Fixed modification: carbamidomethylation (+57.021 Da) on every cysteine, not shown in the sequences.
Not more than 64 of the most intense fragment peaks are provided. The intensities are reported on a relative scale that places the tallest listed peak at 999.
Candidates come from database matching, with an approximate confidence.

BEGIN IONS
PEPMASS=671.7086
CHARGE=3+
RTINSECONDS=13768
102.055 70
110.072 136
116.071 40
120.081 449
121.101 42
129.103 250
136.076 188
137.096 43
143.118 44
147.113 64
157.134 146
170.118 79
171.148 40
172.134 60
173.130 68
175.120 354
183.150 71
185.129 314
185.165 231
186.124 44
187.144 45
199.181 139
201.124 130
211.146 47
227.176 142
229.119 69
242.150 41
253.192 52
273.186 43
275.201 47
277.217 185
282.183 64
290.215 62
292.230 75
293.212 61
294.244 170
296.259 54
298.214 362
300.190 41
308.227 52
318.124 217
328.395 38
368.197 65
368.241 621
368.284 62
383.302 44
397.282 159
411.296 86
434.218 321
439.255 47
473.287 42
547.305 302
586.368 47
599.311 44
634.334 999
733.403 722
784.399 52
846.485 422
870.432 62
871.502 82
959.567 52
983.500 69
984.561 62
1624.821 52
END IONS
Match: LAIIVDEGGDALLVSLVCR (99%)
Chemical formula: C88H153N23O28S
Explained intensity: 56%
Organism: Homo sapiens
Ion assignments: 175.12 [y1] | 434.22 [y3] | 547.31 [y4] | 634.33 [y5] | 733.40 [y6] | 846.49 [y7] | 959.57 [y8] | 185.13 [b2] | 298.21 [b3] | 411.30 [b4] | 983.50 [b10] | 318.12 [y2-NH3] | 157.13 [a2] | 383.30 [a4] | 173.13 [int(SL-CO)] | 199.18 [int(II-CO)] | 201.12 [int(SL)] | 227.18 [int(II)] | 282.18 [int(LVS-H2O)] | 300.19 [int(LVS)] | 397.28 [int(AIIV)] | 102.06 [immonium E]

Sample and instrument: Taxonomy: Homo sapiens. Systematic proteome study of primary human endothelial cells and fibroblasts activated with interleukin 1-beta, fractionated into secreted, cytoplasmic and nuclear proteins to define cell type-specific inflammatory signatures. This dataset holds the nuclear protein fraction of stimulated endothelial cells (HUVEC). Proteolysis: trypsin. Fragmentation used: HCD.